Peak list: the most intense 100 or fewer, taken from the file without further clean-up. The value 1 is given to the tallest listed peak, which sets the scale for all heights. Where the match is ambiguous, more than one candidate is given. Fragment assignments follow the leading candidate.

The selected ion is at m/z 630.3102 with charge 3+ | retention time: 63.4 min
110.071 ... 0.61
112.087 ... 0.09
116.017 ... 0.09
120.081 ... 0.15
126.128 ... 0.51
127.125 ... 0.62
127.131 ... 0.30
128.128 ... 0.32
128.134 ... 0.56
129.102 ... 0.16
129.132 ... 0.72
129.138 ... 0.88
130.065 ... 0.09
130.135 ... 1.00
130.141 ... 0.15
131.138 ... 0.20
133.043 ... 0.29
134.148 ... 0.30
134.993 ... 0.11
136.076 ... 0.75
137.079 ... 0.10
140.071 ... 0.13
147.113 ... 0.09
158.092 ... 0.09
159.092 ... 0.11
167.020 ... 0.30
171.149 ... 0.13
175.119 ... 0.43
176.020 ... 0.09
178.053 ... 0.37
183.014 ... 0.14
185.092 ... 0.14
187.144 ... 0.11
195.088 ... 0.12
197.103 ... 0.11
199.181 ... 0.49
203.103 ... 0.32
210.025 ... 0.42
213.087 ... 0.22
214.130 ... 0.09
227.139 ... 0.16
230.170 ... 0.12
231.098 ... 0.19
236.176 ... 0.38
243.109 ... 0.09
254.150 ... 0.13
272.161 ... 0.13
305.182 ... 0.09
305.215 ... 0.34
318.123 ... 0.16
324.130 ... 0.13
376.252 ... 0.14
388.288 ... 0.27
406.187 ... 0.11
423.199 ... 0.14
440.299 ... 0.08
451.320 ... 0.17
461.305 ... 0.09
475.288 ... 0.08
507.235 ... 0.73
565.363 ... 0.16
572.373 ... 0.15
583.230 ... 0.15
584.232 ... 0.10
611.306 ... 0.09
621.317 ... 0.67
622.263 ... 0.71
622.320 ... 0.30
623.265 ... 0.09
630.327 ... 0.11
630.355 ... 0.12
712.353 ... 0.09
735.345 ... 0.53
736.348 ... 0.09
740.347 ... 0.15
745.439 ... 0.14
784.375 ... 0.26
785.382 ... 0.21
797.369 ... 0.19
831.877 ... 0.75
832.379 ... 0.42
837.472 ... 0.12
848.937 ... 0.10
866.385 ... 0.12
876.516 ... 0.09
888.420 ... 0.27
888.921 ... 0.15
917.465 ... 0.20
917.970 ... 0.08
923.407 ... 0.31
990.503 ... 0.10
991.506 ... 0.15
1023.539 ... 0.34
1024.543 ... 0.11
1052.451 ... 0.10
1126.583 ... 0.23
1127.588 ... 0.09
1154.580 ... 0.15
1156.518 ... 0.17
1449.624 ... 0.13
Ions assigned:
ion	m/z
y1	175.12
y3	406.19
y4	507.24
y5	622.26
y6	735.35
y7	866.39
y8	923.41
y9	1052.45
y12	1449.62
y14^2+	831.88
y15^2+	888.42
b4	440.30
b7	837.47
b9	1023.54
b10	1154.58
y1-NH3	158.09
y2-NH3	318.12
a2	199.18
a10	1126.58
imm(R-NH3)	112.09
imm(C(cam))	133.04
imm(W)	159.09
y5 13C	623.27
y6 13C	736.35
y14^2+ 13C	832.38
y15^2+ 13C	888.92
b9 13C	1024.54
a10 13C	1127.59
Peptide: LIGRPWNEGMLDTAC(cam)R, 0.99
Molecular formula: C80H129N25O24S2
Explained intensity: 30%
Cleavages seen: 11 of 15
From protein: aldehyde oxidase (Aox1, G3X8P9)
Species: Mus musculus
Precursor neutral mass: 1887.909 Da
Stretches of unproven order: G3-R4, P5-N7, A14-C15

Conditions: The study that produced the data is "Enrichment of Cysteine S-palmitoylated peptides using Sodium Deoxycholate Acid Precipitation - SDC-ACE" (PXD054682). Species in the dataset: Acyrthosiphon pisum and Mus musculus. Sample details: material: tissue membrane protein fraction (pooled TMT mix of six tissues); tmt channels: kidney, heart, brain, liver, brown adipose tissue, white adipose tissue (2 replicates each), tissue mixture; extract: SDC-ACE enriched de-palmitoylated peptides; method: TMTpro labelling, high pH RP fractionation, Orbitrap Exploris 480, HCD; fraction: high pH fraction 01. Proteins were proteolysed with trypsin. The spectra were recorded with HCD fragmentation.